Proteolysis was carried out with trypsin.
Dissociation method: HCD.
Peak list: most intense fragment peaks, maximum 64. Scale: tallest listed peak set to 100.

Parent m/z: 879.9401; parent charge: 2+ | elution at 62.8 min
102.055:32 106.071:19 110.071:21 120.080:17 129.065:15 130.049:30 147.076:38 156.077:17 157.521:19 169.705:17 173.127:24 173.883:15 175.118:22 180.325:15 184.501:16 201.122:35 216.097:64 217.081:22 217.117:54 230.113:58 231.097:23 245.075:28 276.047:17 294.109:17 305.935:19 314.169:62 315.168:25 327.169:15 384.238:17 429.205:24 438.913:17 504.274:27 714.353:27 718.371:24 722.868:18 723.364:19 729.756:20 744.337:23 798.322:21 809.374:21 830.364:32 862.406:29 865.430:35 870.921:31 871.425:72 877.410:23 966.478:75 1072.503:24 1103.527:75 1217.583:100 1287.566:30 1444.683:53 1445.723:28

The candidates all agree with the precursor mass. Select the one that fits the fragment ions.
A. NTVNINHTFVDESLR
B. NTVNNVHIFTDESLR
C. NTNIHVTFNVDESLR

Best fit: A
The number of matched b and y ions is 11 for A, 6 for B and 4 for C.

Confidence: 99%
Assigned peaks: 1217.583 y10 | 1103.527 y9 | 966.478 y8 | 871.425 p-NH3++ | 216.097 b2 | 1444.683 y12 | 865.430 y7 | 201.122 int TV | 102.055 immonium E | 870.921 p-H2O++ | 245.075 int DE | 504.274 y4 | 714.353 y12-NH3++ | 315.168 b3 | 429.205 b4 | 718.371 y6 | 173.127 int TV-CO | 877.410 b8-NH3 | 175.118 y1 | 217.081 int ES | 110.071 immonium H | 723.364 y12++ iso1 | 722.868 y12++ | 120.080 immonium F